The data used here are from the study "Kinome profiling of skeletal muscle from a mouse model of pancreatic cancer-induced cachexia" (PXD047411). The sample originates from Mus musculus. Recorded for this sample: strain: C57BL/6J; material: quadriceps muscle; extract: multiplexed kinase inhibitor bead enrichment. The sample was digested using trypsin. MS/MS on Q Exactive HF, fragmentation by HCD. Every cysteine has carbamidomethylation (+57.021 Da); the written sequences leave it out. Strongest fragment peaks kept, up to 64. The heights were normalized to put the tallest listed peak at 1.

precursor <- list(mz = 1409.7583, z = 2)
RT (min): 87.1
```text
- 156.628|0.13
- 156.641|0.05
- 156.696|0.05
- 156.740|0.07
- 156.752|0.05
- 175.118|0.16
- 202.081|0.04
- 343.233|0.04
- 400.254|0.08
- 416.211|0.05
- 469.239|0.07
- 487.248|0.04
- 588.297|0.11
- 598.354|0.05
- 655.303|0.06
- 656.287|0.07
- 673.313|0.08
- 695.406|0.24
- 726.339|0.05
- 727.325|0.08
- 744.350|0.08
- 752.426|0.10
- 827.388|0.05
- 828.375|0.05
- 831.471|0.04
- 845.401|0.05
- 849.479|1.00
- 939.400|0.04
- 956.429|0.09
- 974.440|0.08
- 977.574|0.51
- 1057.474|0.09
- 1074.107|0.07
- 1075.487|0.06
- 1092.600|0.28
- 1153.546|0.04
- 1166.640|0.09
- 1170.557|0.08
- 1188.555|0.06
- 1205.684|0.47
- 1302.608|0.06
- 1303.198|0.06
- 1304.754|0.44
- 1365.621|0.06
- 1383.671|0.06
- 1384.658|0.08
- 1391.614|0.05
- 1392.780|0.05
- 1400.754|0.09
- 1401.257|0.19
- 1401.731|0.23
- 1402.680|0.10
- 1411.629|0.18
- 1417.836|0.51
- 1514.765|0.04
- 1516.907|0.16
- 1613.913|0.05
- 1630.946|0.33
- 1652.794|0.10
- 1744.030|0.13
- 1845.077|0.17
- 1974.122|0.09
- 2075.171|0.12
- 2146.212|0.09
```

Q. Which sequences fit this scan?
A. LTNSAGEATETLNVIVLDKPGPPTGPVK
How sure: 0.99

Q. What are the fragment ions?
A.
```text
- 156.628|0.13 [unknown]
- 156.641|0.05 [unknown]
- 156.696|0.05 [unknown]
- 156.740|0.07 [unknown]
- 156.752|0.05 [unknown]
- 175.118|0.16 [unknown]
- 202.081|0.04 [NS internal]
- 343.233|0.04 [y3+]
- 400.254|0.08 [y4+]
- 416.211|0.05 [b4+]
- 469.239|0.07 [b5-H2O+]
- 487.248|0.04 [b5+]
- 588.297|0.11 [unknown]
- 598.354|0.05 [y6+]
- 655.303|0.06 [b7-H2O+]
- 656.287|0.07 [b7-NH3+]
- 673.313|0.08 [b7+]
- 695.406|0.24 [y7+]
- 726.339|0.05 [b8-H2O+]
- 727.325|0.08 [b8-NH3+]
- 744.350|0.08 [b8+]
- 752.426|0.10 [y8+]
- 827.388|0.05 [b9-H2O+]
- 828.375|0.05 [b9-NH3+]
- 831.471|0.04 [y9-H2O+]
- 845.401|0.05 [b9+]
- 849.479|1.00 [y9+]
- 939.400|0.04 [unknown]
- 956.429|0.09 [b10-H2O+]
- 974.440|0.08 [b10+]
- 977.574|0.51 [y10+]
- 1057.474|0.09 [b11-H2O+]
- 1074.107|0.07 [unknown]
- 1075.487|0.06 [b11+]
- 1092.600|0.28 [y11+]
- 1153.546|0.04 [unknown]
- 1166.640|0.09 [y23++]
- 1170.557|0.08 [b12-H2O+]
- 1188.555|0.06 [unknown]
- 1205.684|0.47 [y12+]
- 1302.608|0.06 [b13+]
- 1303.198|0.06 [unknown]
- 1304.754|0.44 [y13+]
- 1365.621|0.06 [unknown]
- 1383.671|0.06 [b14-H2O+]
- 1384.658|0.08 [b14-NH3+]
- 1391.614|0.05 [unknown]
- 1392.780|0.05 [unknown]
- 1400.754|0.09 [parent-H2O++]
- 1401.257|0.19 [parent-NH3++]
- 1401.731|0.23 [unknown]
- 1402.680|0.10 [unknown]
- 1411.629|0.18 [unknown]
- 1417.836|0.51 [y14+]
- 1514.765|0.04 [b15+]
- 1516.907|0.16 [y15+]
- 1613.913|0.05 [y16-NH3+]
- 1630.946|0.33 [y16+]
- 1652.794|0.10 [unknown]
- 1744.030|0.13 [y17+]
- 1845.077|0.17 [y18+]
- 1974.122|0.09 [y19+]
- 2075.171|0.12 [y20+]
- 2146.212|0.09 [y21+]
```

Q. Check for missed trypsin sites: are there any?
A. It has none.

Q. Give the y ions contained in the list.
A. y3, y4, y6, y7, y8, y9, y10, y11, y12, y13, y14, y15, y16, y17, y18, y19, y20, y21 and y23.